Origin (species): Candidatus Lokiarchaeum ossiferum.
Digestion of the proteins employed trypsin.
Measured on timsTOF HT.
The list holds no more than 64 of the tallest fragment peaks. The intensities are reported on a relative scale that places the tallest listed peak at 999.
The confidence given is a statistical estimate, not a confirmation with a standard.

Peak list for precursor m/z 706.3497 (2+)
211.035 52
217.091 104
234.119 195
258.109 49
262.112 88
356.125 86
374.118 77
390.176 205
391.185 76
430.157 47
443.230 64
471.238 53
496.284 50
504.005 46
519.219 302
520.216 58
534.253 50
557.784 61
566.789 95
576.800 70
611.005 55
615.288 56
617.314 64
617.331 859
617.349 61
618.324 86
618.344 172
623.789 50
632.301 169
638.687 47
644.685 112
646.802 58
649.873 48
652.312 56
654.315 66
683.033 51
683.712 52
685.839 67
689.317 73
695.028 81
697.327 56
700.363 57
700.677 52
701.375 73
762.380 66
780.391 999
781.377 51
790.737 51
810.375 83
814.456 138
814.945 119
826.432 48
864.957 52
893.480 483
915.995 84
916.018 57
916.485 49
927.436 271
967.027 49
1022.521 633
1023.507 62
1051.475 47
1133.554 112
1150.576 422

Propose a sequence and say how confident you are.
NFQEIYPMIEK
Confidence: 99%
Competing matches: none

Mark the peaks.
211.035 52 ?
217.091 104 ?
234.119 195 ?
258.109 49 int QE
262.112 88 ?
356.125 86 ?
374.118 77 ?
390.176 205 b3
391.185 76 ?
430.157 47 ?
443.230 64 ?
471.238 53 ?
496.284 50 ?
504.005 46 ?
519.219 302 b4
520.216 58 ?
534.253 50 int QEIY
557.784 61 ?
566.789 95 y9-H2O^2+
576.800 70 ?
611.005 55 ?
615.288 56 ?
617.314 64 ?
617.331 859 y5
617.349 61 ?
618.324 86 ?
618.344 172 ?
623.789 50 ?
632.301 169 b5
638.687 47 ?
644.685 112 ?
646.802 58 ?
649.873 48 ?
652.312 56 ?
654.315 66 ?
683.033 51 ?
683.712 52 ?
685.839 67 ?
689.317 73 ?
695.028 81 ?
697.327 56 ?
700.363 57 ?
700.677 52 ?
701.375 73 ?
762.380 66 y6-H2O
780.391 999 y6
781.377 51 ?
790.737 51 ?
810.375 83 ?
814.456 138 ?
814.945 119 ?
826.432 48 ?
864.957 52 ?
893.480 483 y7
915.995 84 ?
916.018 57 ?
916.485 49 ?
927.436 271 ?
967.027 49 ?
1022.521 633 y8
1023.507 62 ?
1051.475 47 ?
1133.554 112 y9-NH3
1150.576 422 y9

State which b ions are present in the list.
b3, b4 and b5.

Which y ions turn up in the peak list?
y5, y6, y7, y8 and y9.